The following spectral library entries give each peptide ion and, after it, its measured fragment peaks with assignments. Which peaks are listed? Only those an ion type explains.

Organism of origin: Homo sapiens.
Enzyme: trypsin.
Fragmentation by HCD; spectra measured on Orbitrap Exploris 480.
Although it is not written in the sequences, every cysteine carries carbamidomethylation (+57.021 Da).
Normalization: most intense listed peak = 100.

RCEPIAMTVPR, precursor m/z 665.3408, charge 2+
112.087 3.5% Imm-R-NH3; 157.108 7.6% y1-H2O; 175.119 5.4% y1; 255.144 16.8% y2-NH3; 272.173 17.9% y2; 418.186 3.3% a3; 446.179 19.9% b3; 471.217 5.9% b8-H2O^2
480.226 4.6% b8^2; 656.332 9.9% precursor-H2O^2; 656.830 100.0% precursor-NH3^2; 727.363 4.7% b6; 858.400 3.8% b7; 884.503 33.6% y8; 959.446 7.9% b8; 1030.513 10.9% a9
1058.508 20.5% b9; 1155.568 5.0% b10; 1156.542 3.2% y10-NH3; 1173.572 19.5% y10
Posterior probability: 99%